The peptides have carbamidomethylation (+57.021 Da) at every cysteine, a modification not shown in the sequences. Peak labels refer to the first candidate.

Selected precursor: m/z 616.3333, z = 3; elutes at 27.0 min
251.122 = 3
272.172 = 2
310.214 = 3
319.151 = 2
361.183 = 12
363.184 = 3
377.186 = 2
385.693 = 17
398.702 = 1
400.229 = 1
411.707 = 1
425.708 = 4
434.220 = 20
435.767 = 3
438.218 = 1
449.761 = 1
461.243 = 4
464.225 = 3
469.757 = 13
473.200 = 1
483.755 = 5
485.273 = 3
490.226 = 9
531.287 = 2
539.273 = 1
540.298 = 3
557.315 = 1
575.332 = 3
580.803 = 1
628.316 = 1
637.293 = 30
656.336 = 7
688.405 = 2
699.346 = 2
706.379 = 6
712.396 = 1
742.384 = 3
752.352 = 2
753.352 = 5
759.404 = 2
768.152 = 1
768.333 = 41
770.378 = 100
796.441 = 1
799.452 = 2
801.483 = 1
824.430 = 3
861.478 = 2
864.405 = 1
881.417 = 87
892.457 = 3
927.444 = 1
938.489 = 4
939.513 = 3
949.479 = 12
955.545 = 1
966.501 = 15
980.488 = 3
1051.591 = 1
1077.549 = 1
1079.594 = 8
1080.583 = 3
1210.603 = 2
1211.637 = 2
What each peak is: 400.229 -> b8++, 438.218 -> y7-NH3++, 449.761 -> b9++, 469.757 -> b10-NH3++, 575.332 -> y5, 628.316 -> b12-NH3++, 706.379 -> y6, 742.384 -> b14-NH3++, 799.452 -> b8, 892.457 -> y7, 949.479 -> y8, 955.545 -> b10
What it could be:
1. MKKPAVGSVGWMDLTVK - 0.90
PTMs: none | Calculated mass: 1845.9845 Da | Mass error: -3.5 ppm | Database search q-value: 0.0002 | Stretches of unproven order: M1-S8, D13-K17
Likely interfering peptide: AAIRDENPVLMFEGER, 3+, precursor 616.30. Ions: 361.183 -> y3, 490.226 -> y4, 637.293 -> y5, 656.336 -> b6, 768.333 -> y6, 770.378 -> b7, 881.417 -> y7, 966.501 -> b9, 980.488 -> y8

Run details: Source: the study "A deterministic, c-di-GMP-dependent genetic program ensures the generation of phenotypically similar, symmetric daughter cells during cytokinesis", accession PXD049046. Taxon: Myxococcus xanthus. The study asks how the diguanylate cyclase DmxA is recruited to the cell division site in Myxococcus xanthus and how its cytokinesis-timed c-di-GMP burst yields phenotypically similar daughter cells. Proximity labelling with miniTurbo-tagged baits (DmxA, FtsK) versus an sfGFP-miniTurbo control was used in cephalexin-treated cells to find divisome partners. Digestion was done with trypsin. Recorded with HCD fragmentation (instrument: Orbitrap Exploris 480).